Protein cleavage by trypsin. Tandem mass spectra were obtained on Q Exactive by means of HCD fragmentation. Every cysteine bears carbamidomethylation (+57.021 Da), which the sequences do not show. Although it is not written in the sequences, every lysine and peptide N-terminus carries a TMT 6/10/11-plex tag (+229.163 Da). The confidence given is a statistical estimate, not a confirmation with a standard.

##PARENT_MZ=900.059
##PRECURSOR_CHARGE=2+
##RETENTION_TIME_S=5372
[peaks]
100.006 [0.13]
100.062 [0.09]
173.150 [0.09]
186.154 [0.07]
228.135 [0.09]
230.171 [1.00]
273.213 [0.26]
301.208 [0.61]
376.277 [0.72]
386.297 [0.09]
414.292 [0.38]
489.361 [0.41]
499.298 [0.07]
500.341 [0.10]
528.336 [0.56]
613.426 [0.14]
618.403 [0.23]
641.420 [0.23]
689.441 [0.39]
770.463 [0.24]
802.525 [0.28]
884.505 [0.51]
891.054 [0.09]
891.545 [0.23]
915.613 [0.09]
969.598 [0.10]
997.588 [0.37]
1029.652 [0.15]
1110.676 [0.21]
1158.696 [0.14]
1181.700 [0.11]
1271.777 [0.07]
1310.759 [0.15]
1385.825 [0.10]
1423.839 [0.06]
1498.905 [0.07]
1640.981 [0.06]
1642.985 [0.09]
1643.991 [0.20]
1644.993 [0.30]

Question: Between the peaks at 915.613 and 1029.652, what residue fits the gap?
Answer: For a gap of 114.039, the match is asparagine (N), with residue mass 114.043.

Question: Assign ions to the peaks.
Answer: y1 +K = 376.277; y2 +I = 489.361; y3 +E = 618.403; y4 +A = 689.441; y5 +I = 802.525; y6 +I = 915.613; y7 +N = 1029.652; y8 +E = 1158.696; y9 +I = 1271.777; y10 +N = 1385.825; y11 +L = 1498.905; b1 +A = 301.208; b2 +L = 414.292; b3 +N = 528.336; b4 +I = 641.420; b5 +E = 770.463; b6 +N = 884.505; b7 +I = 997.588; b8 +I = 1110.676; b10 +AE = 1310.759; b11 +I = 1423.839; a1 = 273.213; a2 = 386.297; a3 = 500.341; a4 = 613.426; a7 = 969.598; parent-H2O 2+ = 891.054; parent-NH3 2+ = 891.545; internal LN = 228.135; cleaved tag = 230.171

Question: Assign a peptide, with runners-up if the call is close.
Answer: ALNIENIIAEIK
Probability: 0.99
Next best: none in contention

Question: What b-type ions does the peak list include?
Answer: b1, b2, b3, b4, b5, b6, b7, b8, b10 and b11.